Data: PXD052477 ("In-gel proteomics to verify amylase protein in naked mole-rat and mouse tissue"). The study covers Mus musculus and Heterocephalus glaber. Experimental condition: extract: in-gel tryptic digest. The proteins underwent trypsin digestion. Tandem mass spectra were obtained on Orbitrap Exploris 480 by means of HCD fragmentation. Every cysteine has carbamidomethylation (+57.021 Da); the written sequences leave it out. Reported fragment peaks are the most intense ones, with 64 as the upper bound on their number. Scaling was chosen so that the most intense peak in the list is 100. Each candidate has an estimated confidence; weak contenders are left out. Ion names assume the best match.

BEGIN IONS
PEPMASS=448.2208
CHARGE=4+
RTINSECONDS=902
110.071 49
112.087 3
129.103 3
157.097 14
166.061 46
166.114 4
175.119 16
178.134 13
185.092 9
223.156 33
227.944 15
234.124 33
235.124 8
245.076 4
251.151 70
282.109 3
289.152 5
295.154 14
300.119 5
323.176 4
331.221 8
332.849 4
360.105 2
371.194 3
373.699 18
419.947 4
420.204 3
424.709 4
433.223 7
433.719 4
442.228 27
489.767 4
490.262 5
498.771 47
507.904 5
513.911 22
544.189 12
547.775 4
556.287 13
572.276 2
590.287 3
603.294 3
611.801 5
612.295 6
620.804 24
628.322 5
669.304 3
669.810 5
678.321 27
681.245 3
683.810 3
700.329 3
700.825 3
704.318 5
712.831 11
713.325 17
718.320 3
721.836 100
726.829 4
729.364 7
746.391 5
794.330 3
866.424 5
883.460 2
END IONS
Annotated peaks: 175.12 -> y_1 | 331.22 -> y_2 | 166.11 -> y_2++ | 323.18 -> y_5++ | 746.39 -> y_6 | 373.70 -> y_6++ | 442.23 -> y_7++ | 295.15 -> y_7+++ | 498.77 -> y_8++ | 332.85 -> y_8+++ | 556.29 -> y_9++ | 371.19 -> y_9+++ | 620.80 -> y_10++ | 678.32 -> y_11++ | 721.84 -> y_12++ | 513.91 -> y_13+++ | 419.95 -> y_14++++ | 251.15 -> b_2 | 794.33 -> b_7 | 628.32 -> y_5-NH3 | 729.36 -> y_6-NH3 | 866.42 -> y_7-NH3 | 433.22 -> y_7-H2O++ | 433.72 -> y_7-NH3++ | 489.77 -> y_8-H2O++ | 490.26 -> y_8-NH3++ | 547.78 -> y_9-NH3++ | 611.80 -> y_10-H2O++ | 612.30 -> y_10-NH3++ | 669.81 -> y_11-NH3++ | 712.83 -> y_12-H2O++ | 713.33 -> y_12-NH3++ | 223.16 -> a_2 | 157.10 -> PS-CO internal | 185.09 -> PS internal | 245.08 -> DE internal | 282.11 -> PSD-H2O internal | 300.12 -> PSD internal | 360.11 -> DED internal | 544.19 -> PSDED internal | 110.07 -> immonium H | 112.09 -> immonium R-NH3
Sequence: LHPSDEDIHTANERR
Estimated confidence: secure
Calculated monoisotopic mass: 1788.8503 Da; Mass error: +2.1 ppm; Explained intensity: 79%; Cleavages seen: 12 of 14; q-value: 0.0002; Residues whose order the peaks leave open: A11-E13